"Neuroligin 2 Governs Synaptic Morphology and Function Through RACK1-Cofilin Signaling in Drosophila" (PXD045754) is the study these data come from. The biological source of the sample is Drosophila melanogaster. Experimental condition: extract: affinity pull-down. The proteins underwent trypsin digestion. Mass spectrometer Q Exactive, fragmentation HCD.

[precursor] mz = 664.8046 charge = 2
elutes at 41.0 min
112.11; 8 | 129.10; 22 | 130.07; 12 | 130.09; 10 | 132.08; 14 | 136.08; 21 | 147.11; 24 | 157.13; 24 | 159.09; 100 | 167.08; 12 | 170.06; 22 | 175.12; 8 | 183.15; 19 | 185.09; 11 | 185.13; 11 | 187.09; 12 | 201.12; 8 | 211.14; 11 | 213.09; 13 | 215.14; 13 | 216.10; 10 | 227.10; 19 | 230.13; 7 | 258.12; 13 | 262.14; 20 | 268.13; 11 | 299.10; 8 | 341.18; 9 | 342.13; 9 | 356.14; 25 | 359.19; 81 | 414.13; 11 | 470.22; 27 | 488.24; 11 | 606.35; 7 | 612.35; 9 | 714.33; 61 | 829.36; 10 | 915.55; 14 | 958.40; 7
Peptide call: IAWEDPEEPDK
Match probability: 0.99
Modified residues: none | Monoisotopic mass: 1327.5932 Da | Precursor mass error: +1.1 ppm | Explained intensity: 69% | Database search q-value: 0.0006 | From protein: Acetyl-CoA carboxylase, isoform A (Acc, A1Z784)
Identified fragments:
y(1)-H2O+ 129.10
y(1)-NH3+ 130.09
y(1)+ 147.11
a(2)+ 157.13
W immonium 159.09
internal-DP-CO 185.09
b(2)+ 185.13
internal-DP 213.09
internal-PE 227.10
internal-AW-CO 230.13
internal-AW 258.12
y(2)+ 262.14
y(3)-H2O+ 341.18
internal-EDP 342.13
internal-PEE 356.14
y(3)+ 359.19
y(4)-H2O+ 470.22
y(4)+ 488.24
y(6)+ 714.33
y(7)+ 829.36
y(8)+ 958.40